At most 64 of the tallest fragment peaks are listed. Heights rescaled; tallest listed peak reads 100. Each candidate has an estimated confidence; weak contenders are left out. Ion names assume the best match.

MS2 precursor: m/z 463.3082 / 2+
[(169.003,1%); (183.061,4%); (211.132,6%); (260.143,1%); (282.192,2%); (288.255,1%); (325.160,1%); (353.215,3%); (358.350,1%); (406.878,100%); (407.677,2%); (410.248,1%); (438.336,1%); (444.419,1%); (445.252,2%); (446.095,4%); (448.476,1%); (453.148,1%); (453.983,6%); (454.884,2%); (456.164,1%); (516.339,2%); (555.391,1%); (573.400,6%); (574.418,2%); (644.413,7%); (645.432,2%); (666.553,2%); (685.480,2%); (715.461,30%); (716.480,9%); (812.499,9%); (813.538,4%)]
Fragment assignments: b3 at 282.192, b4 at 353.215, y5-H2O at 555.391, y5 at 573.400, y6 at 644.413, y7 at 715.461, y8 at 812.499
Interpretation: LPAAITVLK (high, 99%)
Elemental formula: C44H80N10O11; Backbone bonds with an ion: 4 of 8; Taxon: Mycobacterium tuberculosis; Observed mass: 924.602 Da

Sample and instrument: The sample derives from Mycobacterium tuberculosis variant bovis BCG. Recorded for this sample: strain: BCG; material: membrane vesicles; extract: SDS-PAGE in-gel tryptic digest. Enzyme used for proteolysis: trypsin. The experiment used LTQ Orbitrap Velos Pro as its mass spectrometer.